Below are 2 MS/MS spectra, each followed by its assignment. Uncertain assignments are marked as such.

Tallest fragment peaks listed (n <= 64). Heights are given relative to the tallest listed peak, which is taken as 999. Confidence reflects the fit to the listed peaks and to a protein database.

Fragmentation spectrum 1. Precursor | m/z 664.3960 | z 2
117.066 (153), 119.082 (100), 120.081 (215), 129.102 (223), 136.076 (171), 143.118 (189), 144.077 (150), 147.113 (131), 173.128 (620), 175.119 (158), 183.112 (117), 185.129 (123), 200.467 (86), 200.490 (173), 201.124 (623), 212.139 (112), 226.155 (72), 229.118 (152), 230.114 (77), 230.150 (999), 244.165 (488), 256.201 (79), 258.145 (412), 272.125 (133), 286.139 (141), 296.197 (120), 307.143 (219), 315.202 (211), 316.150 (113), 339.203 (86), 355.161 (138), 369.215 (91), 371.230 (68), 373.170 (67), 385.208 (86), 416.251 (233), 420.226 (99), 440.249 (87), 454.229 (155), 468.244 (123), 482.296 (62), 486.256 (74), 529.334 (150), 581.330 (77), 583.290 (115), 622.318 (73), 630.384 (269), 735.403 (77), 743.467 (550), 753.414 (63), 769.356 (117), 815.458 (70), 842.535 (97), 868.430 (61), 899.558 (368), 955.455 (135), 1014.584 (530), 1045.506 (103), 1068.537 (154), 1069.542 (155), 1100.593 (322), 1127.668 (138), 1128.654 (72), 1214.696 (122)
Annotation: 129.102 [y1-18]; 147.113 [y1]; 173.128 [a2]; 183.112 [b2-18]; 201.124 [b2]; 226.155 [y2-18]; 229.118 [internal-LD]; 244.165 [y2]; 272.125 [internal-DGV]; 286.139 [internal-LDG]; 296.197 [b3-18]; 315.202 [y3]; 316.150 [internal-SLD]; 371.230 [internal-GVLT]; 373.170 [internal-SLDG]; 385.208 [internal-LDGV]; 416.251 [y4]; 468.244 [b5-18]; 486.256 [b5]; 529.334 [y5]; 630.384 [y6]; 743.467 [y7]; 842.535 [y8]; 899.558 [y9]; 1014.584 [y10]; 1127.668 [y11]; 1214.696 [y12]
Rank 1: LSLDGVLTITAPK, probability 75%

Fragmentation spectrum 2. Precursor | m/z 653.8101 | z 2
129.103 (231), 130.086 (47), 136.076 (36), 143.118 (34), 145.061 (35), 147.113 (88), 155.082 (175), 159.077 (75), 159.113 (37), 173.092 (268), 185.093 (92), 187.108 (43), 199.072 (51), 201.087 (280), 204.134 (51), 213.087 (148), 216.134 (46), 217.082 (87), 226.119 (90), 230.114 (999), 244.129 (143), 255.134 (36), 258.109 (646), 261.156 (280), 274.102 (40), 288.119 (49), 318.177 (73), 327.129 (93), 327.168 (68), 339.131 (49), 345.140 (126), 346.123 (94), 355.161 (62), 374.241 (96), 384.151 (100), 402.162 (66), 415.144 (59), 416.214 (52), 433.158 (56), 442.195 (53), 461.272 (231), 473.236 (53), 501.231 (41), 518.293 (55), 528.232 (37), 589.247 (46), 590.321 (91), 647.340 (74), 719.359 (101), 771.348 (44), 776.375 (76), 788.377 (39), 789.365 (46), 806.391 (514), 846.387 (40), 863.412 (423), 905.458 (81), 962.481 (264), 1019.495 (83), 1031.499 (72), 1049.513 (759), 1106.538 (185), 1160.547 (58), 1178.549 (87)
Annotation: 129.103 [y1-18]; 130.086 [y1-17]; 145.061 [internal-SG]; 147.113 [y1]; 159.113 [internal-VS-28]; 187.108 [internal-VS]; 199.072 [internal-ES-18]; 217.082 [internal-ES]; 230.114 [a2]; 244.129 [y2-17]; 258.109 [b2]; 261.156 [y2]; 274.102 [internal-ESG]; 327.129 [b3-18]; 345.140 [b3]; 346.123 [internal-SEE]; 374.241 [y3]; 384.151 [b4-18]; 402.162 [b4]; 433.158 [internal-SEES]; 461.272 [y4]; 473.236 [a5]; 501.231 [b5]; 590.321 [y5]; 719.359 [y6]; 788.377 [y7-18]; 789.365 [y7-17]; 806.391 [y7]; 905.458 [y8]; 962.481 [y9]; 1031.499 [y10-18]; 1049.513 [y10]; 1160.547 [y11-18]; 1178.549 [y11]
Rank 1: [+57.0215]-AESGVSEESLNK, probability 80%

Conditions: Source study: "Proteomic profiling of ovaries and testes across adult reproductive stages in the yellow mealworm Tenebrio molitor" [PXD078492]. Organism of origin: Tenebrio molitor. Recorded for this sample: material: ovary; time: 1 days post-eclosion. Proteolysis: trypsin. Note that the data were acquired on Q Exactive HF with HCD fragmentation.